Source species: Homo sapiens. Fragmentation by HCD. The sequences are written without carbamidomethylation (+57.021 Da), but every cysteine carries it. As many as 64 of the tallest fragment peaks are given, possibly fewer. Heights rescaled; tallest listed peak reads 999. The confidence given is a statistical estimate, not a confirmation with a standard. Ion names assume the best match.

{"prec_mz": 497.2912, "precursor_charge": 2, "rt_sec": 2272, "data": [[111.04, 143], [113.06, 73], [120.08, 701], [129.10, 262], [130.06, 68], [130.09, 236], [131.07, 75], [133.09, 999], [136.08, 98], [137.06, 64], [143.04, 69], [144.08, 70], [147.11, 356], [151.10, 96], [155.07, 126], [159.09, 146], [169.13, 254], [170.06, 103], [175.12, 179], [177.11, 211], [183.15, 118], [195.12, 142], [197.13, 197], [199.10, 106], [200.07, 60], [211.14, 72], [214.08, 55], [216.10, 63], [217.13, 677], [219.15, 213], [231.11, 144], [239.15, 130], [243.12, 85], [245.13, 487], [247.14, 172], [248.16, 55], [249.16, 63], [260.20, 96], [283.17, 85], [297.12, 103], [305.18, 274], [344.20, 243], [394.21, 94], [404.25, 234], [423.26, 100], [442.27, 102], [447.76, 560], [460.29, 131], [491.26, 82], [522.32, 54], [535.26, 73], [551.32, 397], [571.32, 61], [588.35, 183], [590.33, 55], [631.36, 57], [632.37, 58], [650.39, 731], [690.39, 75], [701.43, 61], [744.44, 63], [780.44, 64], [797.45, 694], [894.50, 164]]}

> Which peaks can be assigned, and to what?
147.11 y1+, 248.16 y2+, 305.18 y3+, 404.25 y4+, 551.32 y5+, 650.39 y6+, 797.45 y7+, 894.50 y8+, 447.76 y8++, 197.13 b2+, 344.20 b3+, 590.33 b5+, 129.10 y1-H2O+, 130.09 y1-NH3+, 169.13 a2+, 217.13 int PF-CO, 219.15 int FV-CO, 245.13 int PF, 247.14 int FV, 394.21 int FVF, 491.26 int PFVF, 120.08 imm(F)

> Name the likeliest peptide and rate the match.
- VPFVFVGTK (firm)

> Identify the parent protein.
RNA-binding protein FXR1 (FXR1, P51114), residues 333 to 341 (shared; other genes: 1).

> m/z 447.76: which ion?
m/z 447.76 is due to y8++, that is, the last 8 residues (PFVFVGTK), charge 2+.

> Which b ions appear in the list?
b2, b3 and b5.